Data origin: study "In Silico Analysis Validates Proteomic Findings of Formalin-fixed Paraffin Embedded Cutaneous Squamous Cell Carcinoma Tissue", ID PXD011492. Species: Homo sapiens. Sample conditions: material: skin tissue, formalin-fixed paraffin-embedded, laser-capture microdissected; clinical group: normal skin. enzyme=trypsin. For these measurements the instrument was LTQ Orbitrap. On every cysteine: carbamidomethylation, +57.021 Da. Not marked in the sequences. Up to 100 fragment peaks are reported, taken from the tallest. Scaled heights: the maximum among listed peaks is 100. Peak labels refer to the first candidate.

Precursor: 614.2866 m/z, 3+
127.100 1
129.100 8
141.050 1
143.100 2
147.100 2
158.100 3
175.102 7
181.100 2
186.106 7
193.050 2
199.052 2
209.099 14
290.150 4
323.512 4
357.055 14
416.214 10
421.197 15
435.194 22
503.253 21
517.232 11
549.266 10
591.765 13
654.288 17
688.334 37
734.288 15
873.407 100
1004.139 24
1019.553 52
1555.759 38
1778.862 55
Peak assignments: 416.214 is y4, 503.253 is y5, 688.334 is y7, 873.407 is y9, 517.232 is b5, 654.288 is b6, 435.194 is b8++
Candidate sequences: {"ADSSRHSQVGQGQSSGPR": "probable"}
Mods: none
Source protein: Filaggrin (FLG, P20930)
Protein's organism: Homo sapiens
Measured neutral mass: 1839.838 Da
Residues whose order the peaks leave open: A1-R5, S7-Q8, G10-Q11, G12-Q13, S15-R18